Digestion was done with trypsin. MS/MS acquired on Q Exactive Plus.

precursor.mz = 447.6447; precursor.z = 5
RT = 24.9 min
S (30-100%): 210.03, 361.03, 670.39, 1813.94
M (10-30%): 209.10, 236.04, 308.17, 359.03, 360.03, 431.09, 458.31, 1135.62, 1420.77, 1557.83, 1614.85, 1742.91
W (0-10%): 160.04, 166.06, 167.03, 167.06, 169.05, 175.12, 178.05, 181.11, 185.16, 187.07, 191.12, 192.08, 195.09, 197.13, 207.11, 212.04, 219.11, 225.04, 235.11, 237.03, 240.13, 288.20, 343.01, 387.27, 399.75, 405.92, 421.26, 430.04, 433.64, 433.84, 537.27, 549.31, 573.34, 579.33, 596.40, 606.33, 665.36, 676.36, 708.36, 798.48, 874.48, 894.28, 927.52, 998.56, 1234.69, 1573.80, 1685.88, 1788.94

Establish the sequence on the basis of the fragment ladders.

The precursor sits at m/z 447.6447 with charge 5+, so the neutral mass is 2233.187 Da.

Start at 19.018 (water plus a proton) and follow the y series from the C-terminus:
y1 175.12: +156.10 = R
y2 288.20: +113.08 = L/I
y3 387.27: +99.07 = V
y4 458.31: +71.04 = A
y5 573.34: +115.03 = D
y6 670.39: +97.05 = P
y7 798.48: +128.09 = K
y8 927.52: +129.04 = E
y9 998.56: +71.04 = A
y10 1135.62: +137.06 = H
y11 1234.69: +99.07 = V
y12 1420.77: +186.08 = W
y13 1557.83: +137.06 = H
y14 1614.85: +57.02 = G
y15 1685.88: +71.03 = A
y16 1742.91: +57.03 = G
y17 1813.94: +71.03 = A
Remaining mass between the last y ion and MH+: 420.25 = residues not identified by this step

b series, N-terminal end first, starting from the mass of a proton (1.007):
b2 209.10: +208.09 = a gap (could be A + H, in either order)
b3 308.17: +99.07 = V
b4 421.26: +113.09 = L/I
b? 549.31: +128.05 = a gap (could be Q, or A + G, in either order)

What the steps support is (208.09 Da)VLAGAGHWVHAEKPDAVLR; they leave the rest open. Leu and Ile weigh the same, so both are written L.

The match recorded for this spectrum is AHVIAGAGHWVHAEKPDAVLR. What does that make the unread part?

AH accounts for the 208.09 gap (calc. 208.096).
Peptide mass: 2233.187 Da (calculated).

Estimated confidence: confident
Matched peaks:
670.39  y6
1813.94  y17
209.10  b2
1742.91  y16
1614.85  y14
308.17  b3
458.31  y4
1557.83  y13
1420.77  y12
1135.62  y10
288.20  y2
998.56  y9
175.12  y1
1685.88  y15
421.26  b4
181.11  a2
549.31  b6
1234.69  y11
399.75  y7^2
387.27  y3
573.34  y5
927.52  y8
798.48  y7
187.07  internal DA
195.09  internal GH